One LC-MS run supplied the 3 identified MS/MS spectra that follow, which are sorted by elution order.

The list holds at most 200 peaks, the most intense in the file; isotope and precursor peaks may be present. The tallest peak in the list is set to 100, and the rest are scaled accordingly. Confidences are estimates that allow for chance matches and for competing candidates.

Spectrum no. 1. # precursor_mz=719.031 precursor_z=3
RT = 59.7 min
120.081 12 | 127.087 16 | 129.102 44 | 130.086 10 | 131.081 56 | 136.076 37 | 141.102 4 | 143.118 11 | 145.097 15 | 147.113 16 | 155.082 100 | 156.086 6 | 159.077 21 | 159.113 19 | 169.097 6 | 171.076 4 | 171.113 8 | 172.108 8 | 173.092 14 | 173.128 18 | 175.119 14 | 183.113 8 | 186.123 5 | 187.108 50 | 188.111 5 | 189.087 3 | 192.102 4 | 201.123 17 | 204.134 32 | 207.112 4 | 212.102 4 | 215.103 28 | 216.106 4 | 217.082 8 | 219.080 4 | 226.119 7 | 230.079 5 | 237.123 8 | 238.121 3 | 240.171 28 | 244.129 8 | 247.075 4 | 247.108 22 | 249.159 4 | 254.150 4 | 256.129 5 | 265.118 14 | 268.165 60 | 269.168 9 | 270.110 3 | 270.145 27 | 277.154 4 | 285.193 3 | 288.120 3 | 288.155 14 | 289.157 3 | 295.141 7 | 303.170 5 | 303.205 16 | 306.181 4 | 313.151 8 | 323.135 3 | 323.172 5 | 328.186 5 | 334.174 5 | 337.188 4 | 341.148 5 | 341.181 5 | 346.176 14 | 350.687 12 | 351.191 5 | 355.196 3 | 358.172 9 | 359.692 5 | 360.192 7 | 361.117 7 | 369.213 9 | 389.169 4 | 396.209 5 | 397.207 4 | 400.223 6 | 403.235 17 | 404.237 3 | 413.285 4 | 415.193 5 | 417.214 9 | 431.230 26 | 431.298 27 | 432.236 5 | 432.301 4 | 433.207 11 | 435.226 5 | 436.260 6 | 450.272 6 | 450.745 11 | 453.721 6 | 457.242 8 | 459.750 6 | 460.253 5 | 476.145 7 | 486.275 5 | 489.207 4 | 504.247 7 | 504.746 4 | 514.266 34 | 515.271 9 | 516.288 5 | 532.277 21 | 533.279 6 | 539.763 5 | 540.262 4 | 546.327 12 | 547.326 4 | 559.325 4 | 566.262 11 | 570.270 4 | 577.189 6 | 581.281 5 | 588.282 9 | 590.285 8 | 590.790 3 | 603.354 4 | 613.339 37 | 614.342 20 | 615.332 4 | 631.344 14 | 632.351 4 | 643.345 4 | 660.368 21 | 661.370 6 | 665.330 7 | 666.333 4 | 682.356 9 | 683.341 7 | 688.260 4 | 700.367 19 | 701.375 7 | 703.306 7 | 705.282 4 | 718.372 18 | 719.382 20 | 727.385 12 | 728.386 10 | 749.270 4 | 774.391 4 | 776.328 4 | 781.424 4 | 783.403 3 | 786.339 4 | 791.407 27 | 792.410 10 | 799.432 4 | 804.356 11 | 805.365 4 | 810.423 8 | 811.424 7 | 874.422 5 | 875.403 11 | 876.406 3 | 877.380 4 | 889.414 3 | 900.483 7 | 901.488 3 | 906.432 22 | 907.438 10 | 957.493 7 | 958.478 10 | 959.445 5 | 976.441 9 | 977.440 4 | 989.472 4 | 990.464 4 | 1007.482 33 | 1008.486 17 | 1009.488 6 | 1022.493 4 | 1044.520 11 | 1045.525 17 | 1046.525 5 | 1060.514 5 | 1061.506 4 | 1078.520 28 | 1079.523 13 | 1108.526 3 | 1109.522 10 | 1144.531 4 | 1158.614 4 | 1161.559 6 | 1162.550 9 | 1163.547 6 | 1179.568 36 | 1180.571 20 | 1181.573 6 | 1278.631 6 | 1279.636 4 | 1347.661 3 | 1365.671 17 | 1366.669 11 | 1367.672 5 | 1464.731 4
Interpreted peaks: 268.165 (int PGI) | 131.081 (a2) | 187.108 (y2-NH3) | 129.102 (y1-H2O) | 136.076 (imm(Y)) | 1179.568 (y11) | 1007.482 (y9) | 204.134 (y2) | 1078.520 (y10) | 791.407 (y7) | 270.145 (int TVS-H2O) | 431.298 (y4) | 431.230 (int PGIY) | 906.432 (y8) | 660.368 (y6) | 159.077 (b2) | 532.277 (int PGIYT) | 1180.571 (y11 isotope) | 1008.486 (y9 isotope) | 1365.671 (y13) | 303.205 (y3) | 147.113 (y1) | 288.155 (int TVS) | 631.344 (int PGIYTV) | 1079.523 (y10 isotope) | 546.327 (y5) | 1366.669 (y13 isotope) | 130.086 (y1-NH3) | 907.438 (y8 isotope) | 792.410 (y7 isotope) | 269.168 (int PGI isotope) | 1162.550 (y11-NH3) | 358.172 (int NDK) | 457.242 (int NDKV) | 313.151 (b4) | 590.285 (y11 2+) | 295.141 (b4-H2O) | 226.119 (int APG) | 476.145 (int DMND) | 683.341 (y13 2+) | 361.117 (int DMN) | 504.247 (y9 2+) | 661.370 (y6 isotope) | 1009.488 (y9 2nd isotope) | 533.279 (int PGIYT isotope) | 1161.559 (y11-H2O) | 1278.631 (y12) | 1181.573 (y11 2nd isotope) | 1163.547 (y11-NH3 isotope) | 400.223 (int DKVG) | 453.721 (y8 2+) | 188.111 (y2-NH3 isotope) | 256.129 (b3) | 186.123 (y2-H2O) | 396.209 (y7 2+) | 581.281 (y11-H2O 2+) | 435.226 (int GIYT) | 539.763 (y10 2+) | 432.236 (int PGIY isotope) | 334.174 (int GIY) | 1060.514 (y10-H2O) | 1367.672 (y13 2nd isotope) | 989.472 (y9-H2O) | 504.746 (y9 2+ isotope) | 389.169 (int TATD) | 1279.636 (y12 isotope) | 540.262 (y10 2+ isotope) | 432.301 (y4 isotope) | 643.345 (y6-NH3) | 1464.731 (y14) | 632.351 (int PGIYTV isotope) | 413.285 (y4-H2O) | 547.326 (y5 isotope) | 238.121 (b3-H2O) | 590.790 (y11 2+ isotope) | 270.110 (int ATD-H2O) | 288.120 (int ATD) | 289.157 (int TVS isotope) | 285.193 (y3-H2O) | 1347.661 (y13-H2O) | 889.414 (y8-NH3) | 783.403 (y15 2+)
Hits:
- SAPGIYTVSVTATDMNDKVGK via the M+1 peak - 0.99

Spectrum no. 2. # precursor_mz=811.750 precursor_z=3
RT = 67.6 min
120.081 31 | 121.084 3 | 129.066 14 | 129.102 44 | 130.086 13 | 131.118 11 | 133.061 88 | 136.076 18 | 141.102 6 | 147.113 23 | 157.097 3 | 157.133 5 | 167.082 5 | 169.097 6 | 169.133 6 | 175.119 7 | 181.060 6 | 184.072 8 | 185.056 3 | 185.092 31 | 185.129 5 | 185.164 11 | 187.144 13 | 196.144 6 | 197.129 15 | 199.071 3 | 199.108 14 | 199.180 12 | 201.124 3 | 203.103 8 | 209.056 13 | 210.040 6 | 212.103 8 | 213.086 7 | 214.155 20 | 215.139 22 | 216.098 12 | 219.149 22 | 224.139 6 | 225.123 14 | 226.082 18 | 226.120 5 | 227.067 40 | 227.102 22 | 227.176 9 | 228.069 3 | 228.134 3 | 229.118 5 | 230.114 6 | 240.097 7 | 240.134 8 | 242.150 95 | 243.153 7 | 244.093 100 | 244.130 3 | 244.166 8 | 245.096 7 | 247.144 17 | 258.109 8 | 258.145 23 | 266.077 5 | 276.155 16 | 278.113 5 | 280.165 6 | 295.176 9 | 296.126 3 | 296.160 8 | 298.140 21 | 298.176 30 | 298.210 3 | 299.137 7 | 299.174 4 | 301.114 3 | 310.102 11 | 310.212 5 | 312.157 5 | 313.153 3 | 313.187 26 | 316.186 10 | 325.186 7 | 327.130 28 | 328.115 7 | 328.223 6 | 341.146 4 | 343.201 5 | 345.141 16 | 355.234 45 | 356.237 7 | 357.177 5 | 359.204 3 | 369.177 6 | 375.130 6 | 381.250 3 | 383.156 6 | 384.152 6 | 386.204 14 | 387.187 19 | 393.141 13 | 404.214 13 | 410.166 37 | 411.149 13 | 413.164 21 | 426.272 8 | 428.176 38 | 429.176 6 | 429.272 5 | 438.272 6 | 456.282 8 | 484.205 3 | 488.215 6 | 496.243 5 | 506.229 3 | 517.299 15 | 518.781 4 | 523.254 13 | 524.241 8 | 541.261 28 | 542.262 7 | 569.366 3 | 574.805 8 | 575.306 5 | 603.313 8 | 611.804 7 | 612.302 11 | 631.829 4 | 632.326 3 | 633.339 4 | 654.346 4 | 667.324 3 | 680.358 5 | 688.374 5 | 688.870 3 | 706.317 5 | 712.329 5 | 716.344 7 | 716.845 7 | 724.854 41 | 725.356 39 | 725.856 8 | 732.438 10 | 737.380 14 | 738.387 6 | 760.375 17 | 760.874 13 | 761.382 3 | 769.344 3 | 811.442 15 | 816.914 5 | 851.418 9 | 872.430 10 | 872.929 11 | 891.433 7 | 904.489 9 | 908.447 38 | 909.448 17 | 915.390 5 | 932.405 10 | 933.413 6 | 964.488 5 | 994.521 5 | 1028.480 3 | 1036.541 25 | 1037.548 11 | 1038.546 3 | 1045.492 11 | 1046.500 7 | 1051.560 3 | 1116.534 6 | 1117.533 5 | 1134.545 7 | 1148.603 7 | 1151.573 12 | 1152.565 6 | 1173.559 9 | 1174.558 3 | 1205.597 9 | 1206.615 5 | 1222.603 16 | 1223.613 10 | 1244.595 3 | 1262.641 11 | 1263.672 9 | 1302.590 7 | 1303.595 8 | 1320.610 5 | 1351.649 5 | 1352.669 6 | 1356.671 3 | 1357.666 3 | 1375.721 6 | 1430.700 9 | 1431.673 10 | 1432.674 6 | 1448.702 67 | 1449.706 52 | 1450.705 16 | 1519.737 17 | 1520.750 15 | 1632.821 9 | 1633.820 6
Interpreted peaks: 244.093 (b2) | 242.150 (int IQ) | 1448.702 (y13) | 1449.706 (y13 isotope) | 355.234 (int LIQ) | 129.102 (y1-H2O) | 724.854 (y13 2+) | 227.067 (b2-NH3) | 725.356 (y13 2+ isotope) | 908.447 (y8) | 428.176 (b4-H2O) | 185.092 (int TT-H2O) | 298.176 (int TTL-H2O) | 327.130 (b3-H2O) | 541.261 (b5-H2O) | 313.187 (int QLA) | 1036.541 (y9) | 258.145 (y2-H2O) | 147.113 (y1) | 227.102 (int PE) | 215.139 (int TL) | 413.164 (int PEAD) | 298.140 (int APE) | 214.155 (int IQ-CO) | 387.187 (y3-NH3) | 136.076 (imm(Y)) | 226.082 (b2-H2O) | 1519.737 (y14) | 760.375 (y14 2+) | 909.448 (y8 isotope) | 1222.603 (y11) | 1450.705 (y13 2nd isotope) | 276.155 (y2) | 345.141 (b3) | 517.299 (y4) | 197.129 (int TL-H2O) | 1520.750 (y14 isotope) | 737.380 (y6) | 199.108 (int PE-CO) | 386.204 (y3-H2O) | 130.086 (y1-NH3) | 187.144 (int TL-CO) | 404.214 (y3) | 760.874 (y14 2+ isotope) | 1151.573 (y10) | 199.180 (int LI-CO) | 216.098 (a2) | 1037.548 (y9 isotope) | 612.302 (y11 2+ isotope) | 872.929 (y16-NH3 2+ isotope) | 1431.673 (y13-NH3) | 316.186 (int TTL) | 872.430 (y16-NH3 2+) | 1223.613 (y11 isotope) | 227.176 (int LI) | 1632.821 (y15) | 1430.700 (y13-H2O) | 851.418 (y7) | 212.103 (int QT-H2O) | 725.856 (y13 2+ 2nd isotope) | 426.272 (int IQLA) | 203.103 (int TT) | 258.109 (int QE) | 456.282 (int TLIQ) | 243.153 (int IQ isotope) | 542.262 (b5-H2O isotope) | 1134.545 (y10-NH3) | 356.237 (int LIQ isotope) | 240.097 (int QE-H2O) | 245.096 (b2 isotope) | 716.344 (y13-NH3 2+) | 328.115 (b3-NH3) | 611.804 (y11 2+) | 716.845 (y13-NH3 2+ isotope) | 1633.820 (y15 isotope) | 328.223 (int TLI) | 369.177 (int APEA) | 1432.674 (y13-NH3 isotope) | 141.102 (int AP-CO) | 738.387 (y6 isotope) | 230.114 (int QT) | 429.176 (b4-H2O isotope) | 169.097 (int AP) | 157.133 (int LA-CO) | 680.358 (y5) | 816.914 (y15 2+) | 1351.649 (y12) | 310.212 (int TLI-H2O) | 429.272 (int TTLI) | 185.129 (int LA) | 654.346 (b6-H2O) | 244.130 (int DK) | 761.382 (y14 2+ 2nd isotope) | 1038.546 (y9 2nd isotope) | 228.069 (b2-NH3 isotope) | 667.324 (y12-H2O 2+)
Hits:
- DQTTLIQLAPEADKGNGYLQEK via the M+1 peak - 0.99

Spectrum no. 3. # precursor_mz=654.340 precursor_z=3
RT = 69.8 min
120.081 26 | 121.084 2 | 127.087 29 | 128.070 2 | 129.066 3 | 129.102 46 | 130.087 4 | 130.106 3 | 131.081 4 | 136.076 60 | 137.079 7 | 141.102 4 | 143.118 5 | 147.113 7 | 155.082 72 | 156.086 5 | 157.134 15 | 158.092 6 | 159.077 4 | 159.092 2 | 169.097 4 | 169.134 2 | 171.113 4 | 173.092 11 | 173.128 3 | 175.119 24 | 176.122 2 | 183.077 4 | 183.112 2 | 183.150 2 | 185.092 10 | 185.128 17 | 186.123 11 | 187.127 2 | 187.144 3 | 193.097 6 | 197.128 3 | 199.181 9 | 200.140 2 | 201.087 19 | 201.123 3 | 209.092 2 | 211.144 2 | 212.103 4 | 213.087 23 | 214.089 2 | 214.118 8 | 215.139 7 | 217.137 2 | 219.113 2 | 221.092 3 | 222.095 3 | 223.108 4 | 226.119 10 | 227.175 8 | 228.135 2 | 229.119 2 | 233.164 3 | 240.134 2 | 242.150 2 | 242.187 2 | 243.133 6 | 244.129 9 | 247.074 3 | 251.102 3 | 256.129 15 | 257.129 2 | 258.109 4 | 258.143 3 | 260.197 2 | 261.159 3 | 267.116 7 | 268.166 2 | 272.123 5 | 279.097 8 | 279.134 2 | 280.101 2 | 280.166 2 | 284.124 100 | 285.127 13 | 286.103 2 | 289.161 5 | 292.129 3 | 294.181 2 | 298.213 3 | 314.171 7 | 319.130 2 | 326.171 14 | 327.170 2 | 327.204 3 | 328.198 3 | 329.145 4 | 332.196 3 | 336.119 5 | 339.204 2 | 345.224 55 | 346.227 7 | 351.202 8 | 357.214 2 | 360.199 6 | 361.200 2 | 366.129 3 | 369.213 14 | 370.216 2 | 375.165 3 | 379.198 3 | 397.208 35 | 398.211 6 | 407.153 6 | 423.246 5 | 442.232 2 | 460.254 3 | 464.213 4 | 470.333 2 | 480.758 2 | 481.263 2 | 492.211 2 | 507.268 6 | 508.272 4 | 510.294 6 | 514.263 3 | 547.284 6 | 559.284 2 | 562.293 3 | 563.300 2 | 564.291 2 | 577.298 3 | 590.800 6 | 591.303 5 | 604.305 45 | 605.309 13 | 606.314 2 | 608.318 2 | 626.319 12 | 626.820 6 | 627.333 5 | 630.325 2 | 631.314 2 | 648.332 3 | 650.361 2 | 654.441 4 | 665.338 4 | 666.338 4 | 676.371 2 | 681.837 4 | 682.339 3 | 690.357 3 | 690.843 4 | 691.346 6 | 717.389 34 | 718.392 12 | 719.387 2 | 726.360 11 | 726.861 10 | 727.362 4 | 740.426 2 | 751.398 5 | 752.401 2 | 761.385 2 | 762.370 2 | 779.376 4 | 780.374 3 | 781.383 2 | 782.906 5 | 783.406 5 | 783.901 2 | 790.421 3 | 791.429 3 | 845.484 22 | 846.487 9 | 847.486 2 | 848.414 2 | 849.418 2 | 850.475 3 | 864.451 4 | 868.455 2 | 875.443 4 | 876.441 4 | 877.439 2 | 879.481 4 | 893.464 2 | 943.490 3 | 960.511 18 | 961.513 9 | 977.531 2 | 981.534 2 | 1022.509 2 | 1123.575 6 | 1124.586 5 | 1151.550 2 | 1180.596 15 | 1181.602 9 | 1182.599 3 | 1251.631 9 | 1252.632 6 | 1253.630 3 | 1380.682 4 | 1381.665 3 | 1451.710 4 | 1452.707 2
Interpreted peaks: 284.124 (b3) | 155.082 (b2) | 136.076 (imm(Y)) | 345.224 (y3) | 604.305 (y6) | 397.208 (b4) | 717.389 (y7) | 127.087 (a2) | 175.119 (y1) | 845.484 (y8) | 201.087 (int AE) | 960.511 (y9) | 185.128 (int LA) | 1180.596 (y11) | 157.134 (int LA-CO) | 256.129 (a3) | 369.213 (a4) | 285.127 (b3 isotope) | 605.309 (y6 isotope) | 626.319 (y12 2+) | 718.392 (y7 isotope) | 173.092 (int AE-CO) | 726.360 (y14 2+) | 726.861 (y14 2+ isotope) | 199.181 (int LL-CO) | 1181.602 (y11 isotope) | 244.129 (int DK) | 846.487 (y8 isotope) | 1251.631 (y12) | 961.513 (y9 isotope) | 227.175 (int LL) | 279.097 (int YD) | 346.227 (y3 isotope) | 215.139 (int EL-CO) | 314.171 (int LAE) | 137.079 (imm(Y) isotope) | 590.800 (y11 2+) | 243.133 (int EL) | 510.294 (b5) | 1252.632 (y12 isotope) | 398.211 (b4 isotope) | 626.820 (y12 2+ isotope) | 691.346 (y13 2+ isotope) | 547.284 (y5) | 158.092 (y1-NH3) | 407.153 (int AGYD) | 1123.575 (y10) | 193.097 (int GY-CO) | 1124.586 (y10 isotope) | 782.906 (y15 2+) | 423.246 (y8 2+) | 591.303 (y11 2+ isotope) | 272.123 (int AEA) | 156.086 (b2 isotope) | 783.406 (y15 2+ isotope) | 336.119 (int GYD) | 143.118 (int LG-CO) | 727.362 (y14 2+ 2nd isotope) | 690.843 (y13 2+) | 681.837 (y13-H2O 2+) | 1380.682 (y13) | 171.113 (int LG) | 464.213 (int GYDK) | 1451.710 (y14) | 183.077 (int AE-H2O) | 329.145 (int AEAG) | 258.109 (int EAG) | 460.254 (y4) | 292.129 (int AGY) | 258.143 (int LGS) | 379.198 (b4-H2O) | 328.198 (y3-NH3) | 298.213 (int LLA) | 682.339 (y13-H2O 2+ isotope) | 562.293 (y10 2+) | 221.092 (int GY) | 251.102 (int YD-CO) | 648.332 (p-H2O 3+) | 943.490 (y9-NH3) | 1182.599 (y11 2nd isotope) | 129.066 (int AG) | 1253.630 (y12 2nd isotope) | 847.486 (y8 2nd isotope) | 280.101 (int YD isotope) | 370.216 (a4 isotope) | 240.134 (int LGS-H2O) | 480.758 (y9 2+) | 1452.707 (y14 isotope) | 481.263 (y9 2+ isotope) | 606.314 (y6 2nd isotope) | 357.214 (int DKL) | 783.901 (y15 2+ 2nd isotope) | 176.122 (y1 isotope) | 242.187 (int KL)
Hits:
- (+26.02)-AGELLAEAGYDKLGSDGIR - 0.90

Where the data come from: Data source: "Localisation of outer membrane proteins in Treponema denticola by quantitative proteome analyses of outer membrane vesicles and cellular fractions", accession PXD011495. Organism: Treponema denticola ATCC 35405. Sample details: strain: ATCC 35405. Enzymatic digestion was performed using trypsin. The data come from Q Exactive.